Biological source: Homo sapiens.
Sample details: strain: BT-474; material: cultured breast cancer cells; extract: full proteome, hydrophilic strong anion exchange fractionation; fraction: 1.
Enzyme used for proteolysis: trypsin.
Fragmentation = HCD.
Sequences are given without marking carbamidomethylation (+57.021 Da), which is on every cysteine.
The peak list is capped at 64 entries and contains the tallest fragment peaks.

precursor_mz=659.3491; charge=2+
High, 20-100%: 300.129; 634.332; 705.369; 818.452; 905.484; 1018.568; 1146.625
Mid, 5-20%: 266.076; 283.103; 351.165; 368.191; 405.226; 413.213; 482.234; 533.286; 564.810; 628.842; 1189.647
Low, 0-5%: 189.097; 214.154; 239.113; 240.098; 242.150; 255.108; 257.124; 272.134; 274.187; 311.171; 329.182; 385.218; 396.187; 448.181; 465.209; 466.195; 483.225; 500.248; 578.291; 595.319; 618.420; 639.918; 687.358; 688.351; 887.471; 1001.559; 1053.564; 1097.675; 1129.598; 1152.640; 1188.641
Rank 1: (+43.01)-QQISLATQMVR
Probability correct: 0.99
Chemical formula: C54H96N18O18S; Theoretical neutral mass: 1316.6871 Da; Cleavages seen: 9 of 10; From protein: T-complex protein 1 subunit epsilon (CCT5, P48643); Location: 515-525; Protein's organism: Homo sapiens; Neutral mass: 1316.684 Da; Order taken from the database: V10-R11
Assigned peaks:
int(QI-CO) 214.154
int(QI) 242.150
a2 272.134
y2 274.187
b2-NH3 283.103
b2 300.129
int(QIS-H2O) 311.171
int(QIS) 329.182
a3 385.218
b3-NH3 396.187
y3 405.226
b3 413.213
b4-H2O 482.234
b4 500.248
y4 533.286
y10-H2O++ 564.810
b5-H2O 595.319
y5 634.332
y6-H2O 687.358
y6 705.369
y7 818.452
y8-H2O 887.471
y8 905.484
y9 1018.568
y10-NH3 1129.598
y10 1146.625